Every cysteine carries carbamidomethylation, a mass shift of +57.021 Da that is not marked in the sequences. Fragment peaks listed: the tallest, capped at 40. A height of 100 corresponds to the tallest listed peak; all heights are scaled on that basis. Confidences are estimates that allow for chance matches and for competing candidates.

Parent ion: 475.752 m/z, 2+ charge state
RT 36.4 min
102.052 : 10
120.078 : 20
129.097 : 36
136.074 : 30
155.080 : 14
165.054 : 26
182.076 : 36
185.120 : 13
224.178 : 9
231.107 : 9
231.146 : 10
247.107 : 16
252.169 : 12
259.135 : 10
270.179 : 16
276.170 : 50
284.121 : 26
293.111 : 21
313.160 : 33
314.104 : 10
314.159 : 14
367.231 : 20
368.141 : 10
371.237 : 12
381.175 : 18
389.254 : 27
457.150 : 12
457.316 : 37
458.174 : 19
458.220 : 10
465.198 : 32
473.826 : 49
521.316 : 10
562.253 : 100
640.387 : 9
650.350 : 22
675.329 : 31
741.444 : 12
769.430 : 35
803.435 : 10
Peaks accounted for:
562.25 → y5
276.17 → b2
769.43 → b7
465.20 → y4
675.33 → y6
136.07 → imm Y
389.25 → b3
284.12 → int(PGE)
293.11 → y2-H2O
381.18 → int(PPGE)
155.08 → int(PG)
371.24 → b3-H2O
368.14 → y3
803.44 → y7
640.39 → b6
Sequence: FKLPPGEY
Assignment confidence: probable
Calculated mass: 949.4909 Da | Bonds covered: 7 of 7 | Neutral mass: 949.489 Da | Specificity: one end was not made by the enzyme

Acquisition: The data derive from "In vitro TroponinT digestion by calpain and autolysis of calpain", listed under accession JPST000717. Source species: Homo sapiens. In vitro proteolysis assay in which troponin T was digested by calpain-1 or calpain-2 for different times, and autolysis and cross-cleavage of calpains were examined. Digests were labelled with iTRAQ and analysed by LC-MS/MS to map cleavage sites and compare time courses between isoforms. The sample: material: in vitro protein digest (troponin T and calpain); treatment: calpain digestion. Protease used: trypsin. The mass spectrometer used for acquisition was TripleTOF 5600.